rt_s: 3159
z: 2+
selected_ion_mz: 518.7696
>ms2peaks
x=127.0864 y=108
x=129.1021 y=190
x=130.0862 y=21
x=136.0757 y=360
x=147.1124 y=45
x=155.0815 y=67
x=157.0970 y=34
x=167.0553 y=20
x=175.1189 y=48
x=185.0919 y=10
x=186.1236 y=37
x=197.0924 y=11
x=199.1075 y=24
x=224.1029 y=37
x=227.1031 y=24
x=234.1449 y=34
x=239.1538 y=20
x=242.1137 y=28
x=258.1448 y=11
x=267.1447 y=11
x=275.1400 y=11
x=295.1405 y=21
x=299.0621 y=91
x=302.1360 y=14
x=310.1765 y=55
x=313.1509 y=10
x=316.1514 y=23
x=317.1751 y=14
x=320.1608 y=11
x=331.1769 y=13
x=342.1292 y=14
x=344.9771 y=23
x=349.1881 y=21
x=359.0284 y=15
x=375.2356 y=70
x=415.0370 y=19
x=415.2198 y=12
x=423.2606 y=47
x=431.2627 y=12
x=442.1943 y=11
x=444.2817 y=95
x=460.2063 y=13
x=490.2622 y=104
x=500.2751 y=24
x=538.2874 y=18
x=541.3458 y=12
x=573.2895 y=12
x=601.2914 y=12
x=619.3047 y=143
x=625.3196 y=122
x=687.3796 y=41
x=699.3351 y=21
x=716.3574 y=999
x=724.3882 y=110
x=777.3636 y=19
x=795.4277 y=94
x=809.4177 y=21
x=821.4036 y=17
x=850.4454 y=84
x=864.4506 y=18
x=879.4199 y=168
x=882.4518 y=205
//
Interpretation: GPSAVSDLYK (confidence 0.99)
Modified residues: none | Calculated mass: 1035.5237 Da | Precursor error: +0.9 ppm | Explained intensity: 43% | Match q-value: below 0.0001 | From protein: Presequence protease, mitochondrial (g.24764, A0A1B6G634) | Position in protein: 293-302 | Observed mass: 1035.525 Da | Order not shown by the fragments: none
Peak identities:
- 127.0864: a2
- 129.1021: y1-H2O
- 130.0862: y1-NH3
- 136.0757: immonium Y
- 147.1124: y1
- 155.0815: b2
- 224.1029: b3-H2O
- 242.1137: b3
- 258.1448: int(SAV)
- 295.1405: b4-H2O
- 302.1360: int(VSD)
- 310.1765: y2
- 313.1509: b4
- 316.1514: int(SDL)
- 415.2198: int(VSDL)
- 423.2606: y3
- 490.2622: y9²⁺
- 538.2874: y4
- 625.3196: y5
- 724.3882: y6
- 795.4277: y7
- 864.4506: y8-H2O
- 882.4518: y8
Likely co-fragmented peptide: GVYPEDSLR, 2+, precursor 518.26. Ions: b2 157.0970, y1 175.1189, b3 320.1608, y3 375.2356, y5 619.3047, y6 716.3574, y7 879.4199

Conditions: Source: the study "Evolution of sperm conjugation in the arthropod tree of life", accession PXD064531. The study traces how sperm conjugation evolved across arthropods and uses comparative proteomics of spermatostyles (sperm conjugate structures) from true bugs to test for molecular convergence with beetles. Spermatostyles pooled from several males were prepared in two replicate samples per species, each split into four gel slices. For digestion, trypsin was used. Instrument for these spectra: Orbitrap Fusion Lumos.